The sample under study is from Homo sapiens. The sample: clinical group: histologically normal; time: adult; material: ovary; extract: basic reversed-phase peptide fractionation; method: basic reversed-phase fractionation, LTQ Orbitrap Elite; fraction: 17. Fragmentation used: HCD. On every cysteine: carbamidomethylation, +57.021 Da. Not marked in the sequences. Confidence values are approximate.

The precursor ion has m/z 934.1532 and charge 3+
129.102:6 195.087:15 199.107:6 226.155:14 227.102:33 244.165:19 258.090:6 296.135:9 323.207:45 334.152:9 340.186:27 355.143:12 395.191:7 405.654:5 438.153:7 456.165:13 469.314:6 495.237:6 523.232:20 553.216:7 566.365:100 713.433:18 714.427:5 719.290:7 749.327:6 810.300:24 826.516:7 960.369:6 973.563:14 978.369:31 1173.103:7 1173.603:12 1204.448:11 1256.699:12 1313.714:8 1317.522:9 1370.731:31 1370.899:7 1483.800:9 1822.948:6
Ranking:
  [+42.0106]-PPCPRCPAPELLGGPSVFLFPPKPK	low
Neutral mass: 2799.438 Da
Peak annotations: 129.102 = y1-H2O, 226.155 = y2-H2O, 244.165 = y2, 323.207 = internal PPK, 340.186 = internal PEL, 355.143 = internal PCP, 395.191 = internal PAPE, 469.314 = y4, 566.365 = y5, 713.433 = y6, 826.516 = y7